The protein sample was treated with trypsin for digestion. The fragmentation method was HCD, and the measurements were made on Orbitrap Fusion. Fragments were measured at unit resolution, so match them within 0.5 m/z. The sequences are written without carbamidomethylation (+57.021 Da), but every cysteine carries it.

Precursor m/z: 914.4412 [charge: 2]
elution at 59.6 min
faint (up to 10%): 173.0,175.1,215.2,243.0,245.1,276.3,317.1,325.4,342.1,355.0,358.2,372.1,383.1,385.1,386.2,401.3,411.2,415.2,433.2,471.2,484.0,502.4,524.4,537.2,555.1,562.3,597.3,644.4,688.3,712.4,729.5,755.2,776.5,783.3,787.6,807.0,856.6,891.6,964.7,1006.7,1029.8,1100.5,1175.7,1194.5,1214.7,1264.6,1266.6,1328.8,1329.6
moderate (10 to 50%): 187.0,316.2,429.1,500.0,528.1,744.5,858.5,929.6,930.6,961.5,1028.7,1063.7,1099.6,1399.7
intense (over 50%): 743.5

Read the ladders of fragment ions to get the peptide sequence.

Precursor at m/z 914.4412 and 2+, hence neutral mass 1826.868 Da.

The y series goes from the C-terminus, and its starting value is water plus a proton (19.018):
y1 175.1: +156.1 = R
y2 276.3: +101.2 = T
y? 743.5: +467.2 = an unresolved gap
y? 858.5: +115.0 = D
y? 929.6: +71.1 = A
y? 1028.7: +99.1 = V
y? 1099.6: +70.9 = A
y? 1214.7: +115.1 = D
y? 1328.8: +114.1 = N
y? 1399.7: +70.9 = A
Step from the last y ion to MH+: 428.2 = an unresolved gap

Reading from the N-terminal end, the b series starts at a proton (1.007):
b? 187.0: +186.0 = a mass that would fit W, or A + D, or E + G, or S + V
b? 316.2: +129.2 = E
b? 429.1: +112.9 = L/I
b? 729.5: +300.4 = a mass that would fit H + Y, or N + W

Combined: <gap 186.0>ELANDAVAD<gap 467.2>TR. These steps give only the mass of each gap. L is written for L/I.

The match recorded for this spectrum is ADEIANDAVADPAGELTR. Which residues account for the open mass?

- AD: calculated 186.064, observed 186.0
- PAGEL: calculated 467.238, observed 467.2
Whole peptide: calculated 1826.865 Da, measured 1826.868.

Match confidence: 99%
Assignments:
743.5 y7
929.6 y9
316.2 b3
1028.7 y10
858.5 y8
429.1 b4
1099.6 y11
187.0 b2
744.5 y7+i
1399.7 y14
930.6 y9+i
175.1 y1
1029.8 y10+i
1328.8 y13
1214.7 y12
1329.6 y13+i
401.3 a4
276.3 y2
1100.5 y11+i
712.4 b7-NH3
729.5 b7
597.3 b6-NH3
783.3 b8-NH3